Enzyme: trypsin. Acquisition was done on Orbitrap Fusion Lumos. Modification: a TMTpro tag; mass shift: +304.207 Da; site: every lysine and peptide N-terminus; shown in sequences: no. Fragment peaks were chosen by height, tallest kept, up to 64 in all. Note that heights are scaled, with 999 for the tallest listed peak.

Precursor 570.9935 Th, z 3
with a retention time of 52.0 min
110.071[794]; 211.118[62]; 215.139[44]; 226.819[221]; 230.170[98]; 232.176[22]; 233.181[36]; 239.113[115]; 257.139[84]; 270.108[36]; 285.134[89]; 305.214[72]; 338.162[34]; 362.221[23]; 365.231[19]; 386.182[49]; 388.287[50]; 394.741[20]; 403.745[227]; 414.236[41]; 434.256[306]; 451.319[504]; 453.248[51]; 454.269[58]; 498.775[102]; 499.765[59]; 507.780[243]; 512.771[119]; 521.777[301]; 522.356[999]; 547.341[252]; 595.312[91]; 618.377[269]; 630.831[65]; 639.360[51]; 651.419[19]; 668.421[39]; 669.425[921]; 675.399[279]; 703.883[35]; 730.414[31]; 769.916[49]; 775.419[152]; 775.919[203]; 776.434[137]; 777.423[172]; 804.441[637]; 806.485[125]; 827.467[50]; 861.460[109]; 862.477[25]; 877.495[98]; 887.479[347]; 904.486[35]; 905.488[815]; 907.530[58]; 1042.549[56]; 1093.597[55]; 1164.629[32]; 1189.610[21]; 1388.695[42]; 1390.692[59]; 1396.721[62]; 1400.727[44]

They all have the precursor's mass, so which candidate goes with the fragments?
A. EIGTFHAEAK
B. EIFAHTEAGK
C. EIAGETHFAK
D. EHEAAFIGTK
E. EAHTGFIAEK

(C)

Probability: 0.99
Peak labels:
y1 451.319
y2 522.356
y3 669.425
y4 806.485
y4++ 403.745
y5 907.530
y5++ 454.269
y7 1093.597
y8 1164.629
y9++ 639.360
b1 434.256
b2 547.341
b3 618.377
b4 675.399
b5 804.441
b6 905.488
b7 1042.549
b7++ 521.777
b8 1189.610
b8++ 595.312
b9++ 630.831
y3-H2O 651.419
b6-H2O 887.479
b7-H2O++ 512.771
a6 877.495
int. TH-CO 211.118
int. TH 239.113
int. HF-CO 257.139
int. HF 285.134
int. THF 386.182
imm H 110.071
intact tag 305.214